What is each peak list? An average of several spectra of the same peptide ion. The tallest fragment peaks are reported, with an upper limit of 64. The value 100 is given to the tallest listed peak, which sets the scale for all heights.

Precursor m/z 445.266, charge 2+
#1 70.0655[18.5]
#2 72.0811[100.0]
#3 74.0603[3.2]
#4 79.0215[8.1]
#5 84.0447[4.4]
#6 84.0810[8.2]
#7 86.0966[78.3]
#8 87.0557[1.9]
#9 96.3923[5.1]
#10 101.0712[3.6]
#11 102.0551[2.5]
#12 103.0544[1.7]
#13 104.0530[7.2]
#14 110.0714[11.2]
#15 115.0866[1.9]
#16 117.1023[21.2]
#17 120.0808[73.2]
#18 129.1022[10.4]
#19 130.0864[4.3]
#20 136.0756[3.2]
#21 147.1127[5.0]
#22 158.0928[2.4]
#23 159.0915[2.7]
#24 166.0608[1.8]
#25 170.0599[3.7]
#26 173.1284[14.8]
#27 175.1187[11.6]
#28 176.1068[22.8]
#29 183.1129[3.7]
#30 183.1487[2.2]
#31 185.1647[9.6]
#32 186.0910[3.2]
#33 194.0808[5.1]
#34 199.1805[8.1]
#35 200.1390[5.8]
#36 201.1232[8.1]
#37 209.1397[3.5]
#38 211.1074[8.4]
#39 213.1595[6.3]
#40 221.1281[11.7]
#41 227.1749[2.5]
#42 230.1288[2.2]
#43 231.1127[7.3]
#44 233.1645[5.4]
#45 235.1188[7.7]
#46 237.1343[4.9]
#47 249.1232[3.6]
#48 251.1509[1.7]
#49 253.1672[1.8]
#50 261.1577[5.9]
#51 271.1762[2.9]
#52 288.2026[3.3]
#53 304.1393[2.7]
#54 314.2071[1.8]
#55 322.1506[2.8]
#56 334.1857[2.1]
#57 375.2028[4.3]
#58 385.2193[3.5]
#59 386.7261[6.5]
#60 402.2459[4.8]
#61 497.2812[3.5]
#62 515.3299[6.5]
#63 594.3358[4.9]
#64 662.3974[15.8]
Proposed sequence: VQFLNIR [99%]
Molecular formula: C41H68N12O10
From protein: Spermidine/putrescine transport system permease protein PotB (potB, P0AFK4)
Organism: Escherichia coli
Explained peaks: {"72.0811": "imm. V", "84.0447": "imm. Q-NH3", "86.0966": "imm. L/I", "87.0557": "imm. N", "101.0712": "imm. Q", "120.0808": "imm. F", "158.0928": "y1-NH3", "175.1187": "y1", "200.1390": "a2", "211.1074": "b2-NH3", "233.1645": "int. FL-CO", "261.1577": "int. FL", "271.1762": "y2-NH3", "288.2026": "y2", "375.2028": "b3", "385.2193": "y3-NH3", "402.2459": "y3", "515.3299": "y4", "662.3974": "y5"}

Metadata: The sample was taken from Escherichia coli. The method of fragmentation was HCD.